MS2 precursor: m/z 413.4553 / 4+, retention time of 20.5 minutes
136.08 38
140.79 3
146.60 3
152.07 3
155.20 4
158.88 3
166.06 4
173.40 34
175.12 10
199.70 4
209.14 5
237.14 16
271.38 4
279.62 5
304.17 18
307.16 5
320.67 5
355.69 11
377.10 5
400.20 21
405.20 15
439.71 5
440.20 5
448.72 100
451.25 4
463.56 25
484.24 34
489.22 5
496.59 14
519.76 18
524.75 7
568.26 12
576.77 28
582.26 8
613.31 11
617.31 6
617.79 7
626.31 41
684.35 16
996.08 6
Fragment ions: 175.12: y1; 304.17: y4²⁺; 405.20: y6²⁺; 448.72: y7²⁺; 484.24: y8²⁺; 519.76: y9²⁺; 576.77: y10²⁺; 626.31: y11²⁺; 463.56: y12³⁺; 496.59: y13³⁺; 400.20: b3; 613.31: b5; 307.16: b5²⁺; 684.35: b6; 439.71: y7-H2O²⁺; 440.20: y7-NH3²⁺; 568.26: y10-NH3²⁺; 617.31: y11-H2O²⁺; 617.79: y11-NH3²⁺; 209.14: int. VH-CO; 237.14: int. VH; 136.08: imm(Y)
Candidate peptides:
- YVHVNAASSDRFER [0.99]
Formula: C71H107N23O23 | Calculated mass: 1649.7910 Da | Mass error: +0.7 ppm | Explained intensity: 79% | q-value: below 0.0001 | Source protein: Chaperone protein DnaJ (dnaJ2, A0A0D8FSR9) | Residues: 247-260 | Organism: Ferrimicrobium acidiphilum | Measured neutral mass: 1649.792 Da

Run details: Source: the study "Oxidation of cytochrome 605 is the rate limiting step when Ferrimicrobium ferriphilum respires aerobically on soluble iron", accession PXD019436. Sample organism: Ferrimicrobium acidiphilum DSM 19497. Recorded for this sample: run type: fraction series; strain: DSM 19497; material: cells; fraction: basic reverse phase fraction 07. Proteins were cut into peptides with trypsin. Fragmentation was carried out by HCD, with Orbitrap Fusion as the instrument.